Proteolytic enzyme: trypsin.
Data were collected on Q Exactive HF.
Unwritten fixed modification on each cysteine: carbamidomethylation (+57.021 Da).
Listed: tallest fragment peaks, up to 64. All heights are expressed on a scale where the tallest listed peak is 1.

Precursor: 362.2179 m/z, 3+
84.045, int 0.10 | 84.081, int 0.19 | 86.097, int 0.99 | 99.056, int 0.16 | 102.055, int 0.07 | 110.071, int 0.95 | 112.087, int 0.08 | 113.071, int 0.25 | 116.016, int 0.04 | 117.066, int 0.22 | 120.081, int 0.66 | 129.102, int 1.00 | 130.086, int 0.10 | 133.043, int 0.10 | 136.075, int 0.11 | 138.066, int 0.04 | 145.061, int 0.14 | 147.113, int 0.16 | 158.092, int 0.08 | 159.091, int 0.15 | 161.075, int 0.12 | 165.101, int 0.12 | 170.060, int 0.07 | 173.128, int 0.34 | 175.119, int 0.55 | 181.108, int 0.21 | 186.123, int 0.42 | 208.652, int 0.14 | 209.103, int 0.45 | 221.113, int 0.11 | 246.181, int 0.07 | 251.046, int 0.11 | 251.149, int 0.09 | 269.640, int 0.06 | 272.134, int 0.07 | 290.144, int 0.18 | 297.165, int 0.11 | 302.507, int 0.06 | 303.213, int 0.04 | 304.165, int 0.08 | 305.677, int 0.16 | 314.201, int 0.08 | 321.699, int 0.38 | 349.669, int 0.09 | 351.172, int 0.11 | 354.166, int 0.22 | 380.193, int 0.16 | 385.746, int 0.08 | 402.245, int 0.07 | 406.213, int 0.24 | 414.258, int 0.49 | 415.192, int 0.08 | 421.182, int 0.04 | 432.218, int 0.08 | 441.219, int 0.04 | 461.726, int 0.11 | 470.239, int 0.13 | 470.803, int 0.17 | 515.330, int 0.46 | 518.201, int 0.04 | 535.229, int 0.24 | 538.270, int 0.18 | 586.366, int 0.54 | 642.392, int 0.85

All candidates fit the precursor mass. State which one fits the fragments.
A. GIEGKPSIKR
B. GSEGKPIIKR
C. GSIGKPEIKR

Answer: C
Per candidate, the matched b and y ions number 3 for A, 5 for B and 9 for C.

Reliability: fairly confident, 90%
Assignments: 175.12: y1 | 303.21: y2 | 208.65: y3^2+ | 642.39: y5 | 321.70: y5^2+ | 385.75: y6^2+ | 414.26: y7^2+ | 470.80: y8^2+ | 314.20: y8^3+ | 145.06: b2 | 158.09: y1-NH3 | 117.07: a2 | 84.05: immonium E-H2O | 84.08: immonium K-NH3 | 86.10: immonium L/I | 102.06: immonium E | 112.09: immonium R-NH3